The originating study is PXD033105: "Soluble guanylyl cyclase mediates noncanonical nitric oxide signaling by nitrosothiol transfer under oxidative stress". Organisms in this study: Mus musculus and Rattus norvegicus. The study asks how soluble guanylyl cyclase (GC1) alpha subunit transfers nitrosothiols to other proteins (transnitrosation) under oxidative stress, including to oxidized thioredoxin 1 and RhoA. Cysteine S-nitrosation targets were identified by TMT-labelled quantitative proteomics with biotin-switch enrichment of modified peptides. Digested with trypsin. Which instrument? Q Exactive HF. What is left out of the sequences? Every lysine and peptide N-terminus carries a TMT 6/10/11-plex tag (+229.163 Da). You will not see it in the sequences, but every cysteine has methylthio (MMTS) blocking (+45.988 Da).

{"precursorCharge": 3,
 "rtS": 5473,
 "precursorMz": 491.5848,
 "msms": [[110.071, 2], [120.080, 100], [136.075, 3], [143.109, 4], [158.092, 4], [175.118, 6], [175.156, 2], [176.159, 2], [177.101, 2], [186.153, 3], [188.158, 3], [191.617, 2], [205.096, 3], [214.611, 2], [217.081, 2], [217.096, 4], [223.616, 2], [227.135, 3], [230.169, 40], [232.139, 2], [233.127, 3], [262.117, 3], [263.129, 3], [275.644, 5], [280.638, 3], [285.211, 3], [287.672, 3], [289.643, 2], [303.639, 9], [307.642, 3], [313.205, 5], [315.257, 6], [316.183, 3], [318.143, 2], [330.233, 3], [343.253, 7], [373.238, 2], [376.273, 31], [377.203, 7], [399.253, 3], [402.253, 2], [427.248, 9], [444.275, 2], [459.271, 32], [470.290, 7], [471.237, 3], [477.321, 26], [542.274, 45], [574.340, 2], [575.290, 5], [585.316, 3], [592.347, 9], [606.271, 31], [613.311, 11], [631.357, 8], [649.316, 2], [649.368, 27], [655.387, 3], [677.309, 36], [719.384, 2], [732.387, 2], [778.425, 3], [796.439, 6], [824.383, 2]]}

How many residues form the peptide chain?
9 amino acid residues.

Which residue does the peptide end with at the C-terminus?
Residue: lysine (K).

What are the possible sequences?
M(+15.99)NDAFGDTK
How sure: 0.99
Close rivals: none

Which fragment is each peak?
  120.080 imm(F)
  177.101 int. FG-CO
  205.096 int. FG
  217.081 int. DT
  230.169 whole tag
  287.672 y(3)-H2O(2+)
  316.183 y(4)-H2O(2+)
  376.273 y(1)
  377.203 b(1)
  427.248 b(2)-CH4SO
  477.321 y(2)
  542.274 b(3)-CH4SO
  574.340 y(3)-H2O
  592.347 y(3)
  606.271 b(3)
  613.311 b(4)-CH4SO
  631.357 y(4)-H2O
  649.316 a(4)
  649.368 y(4)
  677.309 b(4)
  778.425 y(5)-H2O
  796.439 y(5)
  824.383 b(5)

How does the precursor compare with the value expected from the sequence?
theoretical_mz=491.5867; error=-3.9 ppm.

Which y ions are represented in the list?
y1, y2, y3, y4 and y5.

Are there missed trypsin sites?
No site was missed.